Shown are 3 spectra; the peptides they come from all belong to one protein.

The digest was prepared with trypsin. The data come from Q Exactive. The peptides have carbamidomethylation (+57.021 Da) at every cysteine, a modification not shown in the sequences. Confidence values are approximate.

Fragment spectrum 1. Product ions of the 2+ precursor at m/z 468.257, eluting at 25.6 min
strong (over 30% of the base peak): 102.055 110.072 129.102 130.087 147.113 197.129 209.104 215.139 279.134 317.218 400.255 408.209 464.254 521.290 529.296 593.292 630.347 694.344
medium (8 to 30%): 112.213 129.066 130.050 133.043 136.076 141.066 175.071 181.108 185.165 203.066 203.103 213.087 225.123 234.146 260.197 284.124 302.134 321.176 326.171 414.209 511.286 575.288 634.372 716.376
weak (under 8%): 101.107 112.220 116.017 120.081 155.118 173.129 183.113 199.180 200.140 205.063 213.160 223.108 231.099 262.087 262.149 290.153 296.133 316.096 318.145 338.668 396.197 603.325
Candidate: DSVIISSSK (99%)
Explained peaks: 129.102 [y_1-H2O]; 147.113 [y_1]; 521.290 [y_5]; 130.087 [y_1-NH3]; 408.209 [y_4]; 175.071 [a_2]; 284.124 [b_3-H2O]; 321.176 [y_3]; 234.146 [y_2]; 634.372 [y_6]; 203.066 [b_2]; 302.134 [b_3]; 101.107 [K immonium]
Probably mixed in: ELTEM(ox)GLK, 2+, precursor 468.74. Ions: 260.197 [y_2]; 317.218 [y_3]; 464.254 [y_4]; 593.292 [y_5]; 694.344 [y_6]

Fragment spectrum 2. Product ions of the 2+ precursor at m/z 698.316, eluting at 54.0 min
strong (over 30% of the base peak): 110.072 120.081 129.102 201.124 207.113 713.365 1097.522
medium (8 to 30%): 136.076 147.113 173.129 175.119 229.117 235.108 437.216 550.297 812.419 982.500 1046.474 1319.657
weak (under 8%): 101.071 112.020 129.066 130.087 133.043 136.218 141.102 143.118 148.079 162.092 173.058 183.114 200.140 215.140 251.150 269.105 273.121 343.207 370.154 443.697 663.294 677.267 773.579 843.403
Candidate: SFDSM(ox)VYLFDR (99%)
Explained peaks: 207.113 [a_2]; 120.081 [F immonium]; 713.365 [y_5]; 1097.522 [y_9-CH4SO]; 136.076 [Y immonium]; 175.119 [y_1]; 235.108 [b_2]; 550.297 [y_4]; 982.500 [y_8-CH4SO]; 437.216 [y_3]; 273.121 [y_2-NH3]

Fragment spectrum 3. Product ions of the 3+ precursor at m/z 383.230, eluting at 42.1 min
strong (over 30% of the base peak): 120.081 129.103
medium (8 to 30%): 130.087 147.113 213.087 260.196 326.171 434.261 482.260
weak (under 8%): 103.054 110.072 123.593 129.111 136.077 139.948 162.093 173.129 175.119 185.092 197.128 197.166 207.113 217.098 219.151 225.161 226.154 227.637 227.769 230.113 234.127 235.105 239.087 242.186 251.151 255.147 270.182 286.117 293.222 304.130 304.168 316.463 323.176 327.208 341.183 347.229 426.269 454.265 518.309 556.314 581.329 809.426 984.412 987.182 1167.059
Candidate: IKPDLFSSIK (99%)
Explained peaks: 120.081 [F immonium]; 129.103 [y_1-H2O]; 147.113 [y_1]; 213.087 [int. PD]; 434.261 [y_4]; 130.087 [y_1-NH3]; 326.171 [int. PDL]; 260.196 [y_2]; 454.265 [b_4]; 347.229 [y_3]; 242.186 [b_2]; 581.329 [y_5]; 185.092 [int. PD-CO]; 341.183 [int. KPD]; 426.269 [a_4]; 227.637 [b_4++]; 226.154 [int. KP]; 225.161 [b_2-NH3]

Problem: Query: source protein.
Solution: Uncharacterized protein (TPE_2547, S6A962, Treponema pedis).

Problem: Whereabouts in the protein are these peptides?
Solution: IKPDLFSSIK (220-229), DSVIISSSK (258-266), SFDSMVYLFDR (768-778).

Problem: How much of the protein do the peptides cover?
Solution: Sequence coverage is 3% (30 of 957 residues).